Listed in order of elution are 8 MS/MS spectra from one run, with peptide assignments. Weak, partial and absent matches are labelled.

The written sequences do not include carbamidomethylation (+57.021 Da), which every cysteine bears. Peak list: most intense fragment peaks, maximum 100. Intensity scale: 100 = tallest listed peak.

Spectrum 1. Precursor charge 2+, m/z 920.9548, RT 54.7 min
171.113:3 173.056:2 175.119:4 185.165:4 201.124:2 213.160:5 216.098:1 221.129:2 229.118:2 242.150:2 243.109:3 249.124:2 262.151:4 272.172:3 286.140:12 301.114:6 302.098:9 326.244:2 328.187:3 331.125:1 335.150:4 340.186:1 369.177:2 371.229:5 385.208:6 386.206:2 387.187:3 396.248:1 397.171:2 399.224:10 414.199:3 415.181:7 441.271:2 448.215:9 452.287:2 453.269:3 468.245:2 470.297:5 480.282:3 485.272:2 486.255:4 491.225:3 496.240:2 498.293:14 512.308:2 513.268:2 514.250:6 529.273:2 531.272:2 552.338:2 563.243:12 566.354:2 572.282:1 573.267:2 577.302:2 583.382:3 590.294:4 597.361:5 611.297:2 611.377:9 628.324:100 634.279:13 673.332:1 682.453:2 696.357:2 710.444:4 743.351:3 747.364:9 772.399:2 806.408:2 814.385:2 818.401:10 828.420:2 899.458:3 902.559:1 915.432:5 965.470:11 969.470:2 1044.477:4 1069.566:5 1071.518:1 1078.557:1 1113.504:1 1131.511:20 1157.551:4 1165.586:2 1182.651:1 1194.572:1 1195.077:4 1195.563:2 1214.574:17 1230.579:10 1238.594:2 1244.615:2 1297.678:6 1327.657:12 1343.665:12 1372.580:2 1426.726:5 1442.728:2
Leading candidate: N(deam)GQ(deam)IVIGSTYTQEMGLK 90%
Molecular formula: C79H129N19O29S
Bond coverage: 9 of 16
Stretches of unproven order: N1-G2, S8-T9, T11-Q12, E13-K17
Ion assignments: y11 = 1214.574, y12 = 1327.657, b3 = 302.098, b4 = 415.181, b5 = 514.250, y13 = 1426.726, a5 = 486.255, y10 = 1157.551, a4 = 387.187, y8 = 969.470, y5 = 577.302, b4-H2O = 397.171, y7 = 806.408, b2 = 173.056, b5-H2O = 496.240

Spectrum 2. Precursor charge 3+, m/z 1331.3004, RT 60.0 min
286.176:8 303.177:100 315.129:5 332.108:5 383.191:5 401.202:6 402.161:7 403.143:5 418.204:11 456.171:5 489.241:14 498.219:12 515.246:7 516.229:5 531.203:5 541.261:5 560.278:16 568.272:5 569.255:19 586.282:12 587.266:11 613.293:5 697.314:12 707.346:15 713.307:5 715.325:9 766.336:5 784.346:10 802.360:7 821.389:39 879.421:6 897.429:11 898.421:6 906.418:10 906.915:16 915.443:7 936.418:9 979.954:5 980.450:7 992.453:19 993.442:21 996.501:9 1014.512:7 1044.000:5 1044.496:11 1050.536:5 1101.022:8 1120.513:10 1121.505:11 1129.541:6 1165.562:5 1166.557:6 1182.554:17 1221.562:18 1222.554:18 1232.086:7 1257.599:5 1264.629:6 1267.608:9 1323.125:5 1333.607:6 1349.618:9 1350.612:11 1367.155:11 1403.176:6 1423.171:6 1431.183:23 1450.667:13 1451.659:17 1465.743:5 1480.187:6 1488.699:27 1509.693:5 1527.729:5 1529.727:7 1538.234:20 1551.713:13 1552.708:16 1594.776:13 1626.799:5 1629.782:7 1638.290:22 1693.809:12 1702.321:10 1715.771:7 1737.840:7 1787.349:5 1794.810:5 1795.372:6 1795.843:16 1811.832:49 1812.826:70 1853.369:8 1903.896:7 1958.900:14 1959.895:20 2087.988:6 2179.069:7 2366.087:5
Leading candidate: LAESADRKLCVFEM(ox)IYFSRPDSVVN(deam)DESLYTYR at M+1 25%; else LAESADRKLCVFEM(ox)IYFSRPDSVVNDESLYTYR at M+2 5%
Deamidation and a 13C precursor both add about 1 Da.
Ion assignments (first sequence): b6-H2O = 569.255, y29++ = 1795.843, y25-H2O++ = 1551.713, y27-H2O++ = 1693.809, b6 = 587.266, y12-NH3++ = 715.325, a3 = 286.176, b28-H2O++ = 1629.782, y31++ = 1903.896, b4 = 401.202, b4-H2O = 383.191, y29-NH3++ = 1787.349

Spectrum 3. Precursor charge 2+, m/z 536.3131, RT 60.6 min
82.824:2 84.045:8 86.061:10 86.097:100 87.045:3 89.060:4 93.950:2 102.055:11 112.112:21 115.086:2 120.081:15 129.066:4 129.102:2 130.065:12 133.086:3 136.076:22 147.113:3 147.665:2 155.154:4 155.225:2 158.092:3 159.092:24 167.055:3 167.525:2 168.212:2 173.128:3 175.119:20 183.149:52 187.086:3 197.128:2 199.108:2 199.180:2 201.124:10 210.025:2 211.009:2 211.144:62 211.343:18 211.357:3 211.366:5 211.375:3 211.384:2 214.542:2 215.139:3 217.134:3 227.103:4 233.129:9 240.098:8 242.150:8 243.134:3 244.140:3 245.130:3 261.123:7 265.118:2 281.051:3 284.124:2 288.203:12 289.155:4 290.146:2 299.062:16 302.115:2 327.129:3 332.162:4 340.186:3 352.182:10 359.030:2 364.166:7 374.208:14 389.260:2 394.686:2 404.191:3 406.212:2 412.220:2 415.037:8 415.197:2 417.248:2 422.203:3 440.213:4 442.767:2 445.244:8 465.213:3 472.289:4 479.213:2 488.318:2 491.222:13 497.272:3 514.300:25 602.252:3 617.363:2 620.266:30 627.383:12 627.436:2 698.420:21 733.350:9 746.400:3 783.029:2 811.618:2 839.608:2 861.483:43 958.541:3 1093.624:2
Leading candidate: (+26)-LAYALPELR 40%; else (+26)-IAYALPELR 40%
These differ only by I and L, which have the same mass.
Ion assignments (first sequence): imm(L/I) = 86.097, b2 = 211.144, a2 = 183.149, y7 = 861.483, y4 = 514.300, imm(Y) = 136.076, a1 = 112.112, y6 = 698.420, y1 = 175.119, b3 = 374.208, y5 = 627.383, y2 = 288.203, imm(E) = 102.055, imm(E-H2O) = 84.045, b4 = 445.244, internal PE = 227.103, internal EL-CO = 215.139, internal LPE = 340.186, internal EL = 243.134, y4-NH3 = 497.272, y1-NH3 = 158.092, y3 = 417.248, internal PE-CO = 199.108

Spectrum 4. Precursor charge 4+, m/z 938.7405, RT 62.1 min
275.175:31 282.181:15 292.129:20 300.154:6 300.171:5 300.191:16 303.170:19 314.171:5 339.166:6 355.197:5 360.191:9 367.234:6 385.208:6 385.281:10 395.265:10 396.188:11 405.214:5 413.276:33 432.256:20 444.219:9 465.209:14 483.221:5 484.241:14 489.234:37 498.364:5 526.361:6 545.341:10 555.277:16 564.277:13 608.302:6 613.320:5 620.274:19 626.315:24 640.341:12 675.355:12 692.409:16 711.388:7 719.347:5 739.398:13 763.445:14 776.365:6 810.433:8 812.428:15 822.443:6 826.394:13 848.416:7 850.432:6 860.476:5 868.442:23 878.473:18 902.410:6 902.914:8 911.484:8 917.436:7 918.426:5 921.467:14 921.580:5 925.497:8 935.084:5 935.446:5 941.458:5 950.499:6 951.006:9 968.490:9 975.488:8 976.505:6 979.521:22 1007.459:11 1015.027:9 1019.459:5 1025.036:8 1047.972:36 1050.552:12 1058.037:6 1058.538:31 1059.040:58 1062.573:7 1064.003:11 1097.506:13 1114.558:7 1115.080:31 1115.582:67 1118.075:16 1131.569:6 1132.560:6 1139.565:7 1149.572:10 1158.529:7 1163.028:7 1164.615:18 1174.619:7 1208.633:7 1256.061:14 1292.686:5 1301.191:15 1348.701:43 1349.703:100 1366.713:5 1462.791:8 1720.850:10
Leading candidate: YQLTDNLSITPGVIWISKPEQTTNATDAFIGTVR at M+2 99%
Molecular formula: C168H265N43O54
Bond coverage: 17 of 33
Stretches of unproven order: Y1-Q2, T4-L7, I9-T10, P11-V13, S17-K18, P19-N24, G31-R34
Ion assignments: b4-NH3 = 489.234, y9 = 979.521, b2 = 292.129, y4 = 432.256, y8 = 878.473, y6 = 692.409, y20++ = 1118.075, y24++ = 1301.191, y7 = 763.445, y10 = 1050.552, y16 = 1720.850, y5 = 545.341, b10 = 1149.572, y18++ = 968.490, y19++ = 1025.036, y21++ = 1174.619, b8-H2O = 917.436, b7 = 848.416, b10-NH3 = 1132.560, b10-H2O = 1131.569, internal PGVI = 367.234, b8-NH3 = 918.426, y24-NH3++ = 1292.686, internal KPE = 355.197, b3 = 405.214, b8 = 935.446

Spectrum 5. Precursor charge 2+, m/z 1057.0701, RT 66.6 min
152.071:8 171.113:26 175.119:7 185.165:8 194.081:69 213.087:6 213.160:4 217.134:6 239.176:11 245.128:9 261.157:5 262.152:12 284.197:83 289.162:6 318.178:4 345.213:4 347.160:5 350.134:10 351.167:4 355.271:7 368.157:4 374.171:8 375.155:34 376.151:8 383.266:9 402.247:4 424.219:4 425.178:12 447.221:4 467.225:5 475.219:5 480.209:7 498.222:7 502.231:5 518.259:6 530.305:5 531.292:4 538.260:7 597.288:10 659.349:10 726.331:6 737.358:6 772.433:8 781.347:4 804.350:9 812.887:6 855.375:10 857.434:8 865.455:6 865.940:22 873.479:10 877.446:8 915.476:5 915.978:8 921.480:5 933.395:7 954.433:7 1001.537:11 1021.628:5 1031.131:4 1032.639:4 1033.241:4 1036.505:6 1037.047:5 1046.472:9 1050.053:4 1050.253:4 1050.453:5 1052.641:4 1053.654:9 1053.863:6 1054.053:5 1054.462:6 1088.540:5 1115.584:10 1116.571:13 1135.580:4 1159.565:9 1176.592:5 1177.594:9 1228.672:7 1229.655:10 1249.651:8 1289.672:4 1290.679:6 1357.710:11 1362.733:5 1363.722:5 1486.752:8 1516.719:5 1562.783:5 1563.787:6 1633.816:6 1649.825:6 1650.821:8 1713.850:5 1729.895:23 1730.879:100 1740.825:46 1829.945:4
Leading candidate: AVIVPFEQLN(deam)QTLQ(deam)QINR 60%; else AVIVPFEQLN(deam)QTLQQ(deam)INR 30%
Positional isomers that this scan does not fully resolve.
Ion assignments (first sequence): y14 = 1730.879, b3 = 284.197, b2 = 171.113, y14++ = 865.940, y9 = 1116.571, y8 = 1001.537, y11 = 1357.710, y5 = 659.349, y10 = 1229.655, y7 = 873.479, b4 = 383.266, internal PFE = 374.171, y6 = 772.433, y14-NH3++ = 857.434, y12 = 1486.752, y15++ M+1 = 915.978, y1 = 175.119, a4 = 355.271, y13 = 1633.816, internal FEQL = 518.259, y2 = 289.162, internal PFEQ = 502.231, y14-NH3 = 1713.850, y4 = 530.305, y15++ = 915.476, y15 = 1829.945, y3 = 402.247

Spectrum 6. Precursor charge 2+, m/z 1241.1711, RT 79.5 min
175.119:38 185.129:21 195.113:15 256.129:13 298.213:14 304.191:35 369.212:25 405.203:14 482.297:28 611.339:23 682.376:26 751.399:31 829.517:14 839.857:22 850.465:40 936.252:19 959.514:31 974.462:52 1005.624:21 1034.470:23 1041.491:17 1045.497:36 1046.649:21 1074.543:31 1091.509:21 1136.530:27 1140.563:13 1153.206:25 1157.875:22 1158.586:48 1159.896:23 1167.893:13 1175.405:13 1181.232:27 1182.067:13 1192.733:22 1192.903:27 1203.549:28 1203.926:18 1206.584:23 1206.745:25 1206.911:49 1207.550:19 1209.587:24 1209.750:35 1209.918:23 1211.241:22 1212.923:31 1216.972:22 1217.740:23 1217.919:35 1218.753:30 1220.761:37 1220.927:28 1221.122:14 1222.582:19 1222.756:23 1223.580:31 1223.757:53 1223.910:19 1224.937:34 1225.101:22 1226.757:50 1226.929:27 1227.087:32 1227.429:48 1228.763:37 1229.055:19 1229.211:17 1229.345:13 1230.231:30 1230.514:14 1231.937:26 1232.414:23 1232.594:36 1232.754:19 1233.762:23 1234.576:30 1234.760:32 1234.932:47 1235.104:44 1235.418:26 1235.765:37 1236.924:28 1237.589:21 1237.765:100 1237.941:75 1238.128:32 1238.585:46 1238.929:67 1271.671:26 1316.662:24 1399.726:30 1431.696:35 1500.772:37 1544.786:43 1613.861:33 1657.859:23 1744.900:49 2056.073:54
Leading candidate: (+26)-TGALLEASVLTGAILAGATGEQQQR 85%
Bond coverage: 13 of 24
Stretches of unproven order: T1-A3, S8-V9, G12-A13, G17-Q24
Ion assignments: y9 = 974.462, y11 = 1158.586, b9-H2O = 850.465, y1 = 175.119, y15 = 1500.772, y10 = 1045.497, y16 = 1613.861, b8-H2O = 751.399, y14 = 1399.726, b5 = 482.297, b7 = 682.376, y12 = 1271.671, b4 = 369.212, b6 = 611.339, b3 = 256.129

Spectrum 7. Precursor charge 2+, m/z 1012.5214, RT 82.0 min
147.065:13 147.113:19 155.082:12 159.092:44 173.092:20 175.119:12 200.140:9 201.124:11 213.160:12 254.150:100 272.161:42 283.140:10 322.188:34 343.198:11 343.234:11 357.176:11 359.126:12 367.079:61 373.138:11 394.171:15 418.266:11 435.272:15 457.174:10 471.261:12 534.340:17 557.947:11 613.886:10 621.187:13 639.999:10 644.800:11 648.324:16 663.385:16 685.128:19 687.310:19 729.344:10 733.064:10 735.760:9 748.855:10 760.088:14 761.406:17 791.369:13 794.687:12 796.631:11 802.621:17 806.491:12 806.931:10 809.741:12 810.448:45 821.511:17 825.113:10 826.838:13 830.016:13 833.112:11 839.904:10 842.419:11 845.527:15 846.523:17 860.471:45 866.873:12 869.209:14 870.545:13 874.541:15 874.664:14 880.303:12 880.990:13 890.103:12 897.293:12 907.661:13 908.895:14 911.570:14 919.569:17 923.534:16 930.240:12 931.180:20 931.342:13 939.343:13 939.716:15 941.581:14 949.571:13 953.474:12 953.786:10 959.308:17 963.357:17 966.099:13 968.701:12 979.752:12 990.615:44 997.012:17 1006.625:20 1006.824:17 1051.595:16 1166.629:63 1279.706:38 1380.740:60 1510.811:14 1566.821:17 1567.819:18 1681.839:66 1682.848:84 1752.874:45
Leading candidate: ATVAN(deam)GETLDQLFEVIFR 90%
Molecular formula: C91H142N22O30
Bond coverage: 14 of 17
Stretches of unproven order: A1-T2, G6-T8
Ion assignments: b3-H2O = 254.150, y14 M+1 = 1682.848, y14 = 1681.839, y9 = 1166.629, y6 = 810.448, y15 = 1752.874, b3 = 272.161, y10 = 1279.706, y2 = 322.188, b2 = 173.092, y13 M+1 = 1567.819, y13 = 1566.821, y4 = 534.340, y5 = 663.385, y8 = 1051.595, y7 = 923.534, y3 = 435.272, b2-H2O = 155.082, y1 = 175.119, internal AN(deam)GE = 373.138, b4 = 343.198, internal LDQ = 357.176

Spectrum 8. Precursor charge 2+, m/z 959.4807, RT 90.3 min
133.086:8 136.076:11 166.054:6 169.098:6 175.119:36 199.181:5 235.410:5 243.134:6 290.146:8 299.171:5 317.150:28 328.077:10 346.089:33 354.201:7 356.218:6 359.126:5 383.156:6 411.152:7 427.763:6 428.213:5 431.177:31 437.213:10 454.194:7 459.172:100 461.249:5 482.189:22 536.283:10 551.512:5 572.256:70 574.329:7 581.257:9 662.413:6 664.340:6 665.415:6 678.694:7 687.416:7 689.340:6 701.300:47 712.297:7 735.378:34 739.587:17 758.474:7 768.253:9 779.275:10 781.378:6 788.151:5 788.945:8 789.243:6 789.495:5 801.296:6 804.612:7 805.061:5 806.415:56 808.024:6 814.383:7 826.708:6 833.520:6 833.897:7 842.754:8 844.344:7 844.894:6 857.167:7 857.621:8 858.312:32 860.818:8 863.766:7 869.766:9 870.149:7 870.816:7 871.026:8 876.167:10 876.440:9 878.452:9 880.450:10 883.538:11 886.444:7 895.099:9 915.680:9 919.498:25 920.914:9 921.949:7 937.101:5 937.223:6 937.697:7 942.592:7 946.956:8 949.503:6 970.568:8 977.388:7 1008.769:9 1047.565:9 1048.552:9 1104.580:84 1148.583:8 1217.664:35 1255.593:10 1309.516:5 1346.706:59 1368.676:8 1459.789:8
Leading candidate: (fo)-DSDLIELGQIAAQVFDR 80%; else DS(fo)DLIELGQIAAQVFDR 10%
Positional isomers that this scan does not fully resolve.
Ion assignments (first sequence): b4 = 459.172, y10 = 1104.580, b5 = 572.256, y12 = 1346.706, y7 = 806.415, b6 = 701.300, y1 = 175.119, y11 = 1217.664, y6 = 735.378, b3 = 346.089, a4 = 431.177, y8 = 919.498, y4 = 536.283, b3-H2O = 328.077, y3 = 437.213, y9 = 1047.565, y13 = 1459.789, y2 = 290.146, b7 = 814.383, internal LIE = 356.218, y5 = 664.340, internal IE = 243.134, internal ELGQ = 428.213, internal LGQ = 299.171

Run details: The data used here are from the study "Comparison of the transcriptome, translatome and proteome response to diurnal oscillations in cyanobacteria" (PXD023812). Organism(s): Synechocystis sp. PCC 6803 substr. GT-I. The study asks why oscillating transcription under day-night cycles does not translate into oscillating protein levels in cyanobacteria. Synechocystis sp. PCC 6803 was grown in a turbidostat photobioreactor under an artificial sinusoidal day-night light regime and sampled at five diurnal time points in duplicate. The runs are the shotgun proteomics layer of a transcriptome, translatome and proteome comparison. Bead-beating lysis in 8 M urea/TEAB, DTT/CAA reduction-alkylation, Lys-C then trypsin digestion, C18 Sep-Pak cleanup; nanoLC on 50 cm C18 column, 90 min gradient, Q Exactive HF data-dependent Top 8 acquisition. Recorded for this sample: strain: PCC 6803 substrain GT-I; material: cells; medium: BG-11; setting: turbidostat photobioreactor, artificial day-night light regime, 7% CO2. Enzyme: trypsin. Measured on Q Exactive HF (HCD).